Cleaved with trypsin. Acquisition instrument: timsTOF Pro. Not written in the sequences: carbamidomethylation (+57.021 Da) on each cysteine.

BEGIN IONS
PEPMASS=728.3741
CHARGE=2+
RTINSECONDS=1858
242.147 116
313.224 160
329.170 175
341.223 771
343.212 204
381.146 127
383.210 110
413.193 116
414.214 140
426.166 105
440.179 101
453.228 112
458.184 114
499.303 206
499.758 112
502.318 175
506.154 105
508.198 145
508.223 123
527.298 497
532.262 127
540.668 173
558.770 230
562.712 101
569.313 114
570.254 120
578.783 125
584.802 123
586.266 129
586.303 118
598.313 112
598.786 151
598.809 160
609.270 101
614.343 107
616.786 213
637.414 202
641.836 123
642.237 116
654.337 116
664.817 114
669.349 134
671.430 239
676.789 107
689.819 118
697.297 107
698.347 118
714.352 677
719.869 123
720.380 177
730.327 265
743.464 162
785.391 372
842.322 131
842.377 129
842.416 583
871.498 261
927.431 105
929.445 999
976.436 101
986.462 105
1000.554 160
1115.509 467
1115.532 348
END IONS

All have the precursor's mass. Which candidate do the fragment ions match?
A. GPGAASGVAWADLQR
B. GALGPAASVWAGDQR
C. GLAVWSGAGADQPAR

Pick C, GLAVWSGAGADQPAR. The counts of b and y ions that match are 0 for A, 1 for B and 10 for C.

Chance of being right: 99%
Peak identities: 242.147 b3+, 313.224 a4+, 341.223 b4+, 343.212 y3+, 413.193 y9-NH3++, 499.303 a5+, 527.298 b5+, 586.303 y5+, 598.786 y12-H2O++, 714.352 y7+, 719.869 parent-NH3++, 785.391 y8+, 842.416 y9+, 929.445 y10+, 1115.532 y11+